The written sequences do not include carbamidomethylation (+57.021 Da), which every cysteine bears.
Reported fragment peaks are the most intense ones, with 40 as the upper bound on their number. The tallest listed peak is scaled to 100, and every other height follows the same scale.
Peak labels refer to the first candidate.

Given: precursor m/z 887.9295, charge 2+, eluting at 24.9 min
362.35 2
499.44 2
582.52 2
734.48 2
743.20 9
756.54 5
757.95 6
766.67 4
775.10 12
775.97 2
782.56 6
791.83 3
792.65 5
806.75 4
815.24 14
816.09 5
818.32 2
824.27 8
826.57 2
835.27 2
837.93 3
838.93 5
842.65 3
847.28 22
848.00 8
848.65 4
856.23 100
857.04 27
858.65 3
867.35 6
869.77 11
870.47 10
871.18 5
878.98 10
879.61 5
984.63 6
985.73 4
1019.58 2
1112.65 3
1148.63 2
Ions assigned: y_3 +TNK = 362.35; y_4 +H = 499.44; y_6 +EQ = 756.54; y_8 +VE = 984.63; y_9 +K = 1112.65; y_12²⁺ +CEM(ox) = 775.10; b_8 = 1019.58; b_9 +E = 1148.63; b_13²⁺ = 815.24; y_7-H2O = 867.35; precursor-H2O²⁺ = 878.98; y_8 13C = 985.73
Peptide call: LICEM(ox)KVEEQHTNK
Confidence in the match: near certain
PTMs: oxidation on M5; Chemical formula: C73H123N21O26S2; Monoisotopic mass: 1773.8390 Da; Bonds covered: 8 of 13; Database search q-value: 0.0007; Organism: Mus musculus; Neutral mass: 1773.844 Da; Order not shown by the fragments: C3-M5, V7-E8, T12-N13

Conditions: The sample comes from Mus musculus. Recorded for this sample: run type: fraction series; material: brain; extract: whole proteome, in-gel tryptic digest; fraction: 12. Protein digestion was performed with trypsin. Mass spectrometer: LTQ Orbitrap. Fragmentation method: CID. MS2 resolution: low (0.5 m/z tolerance).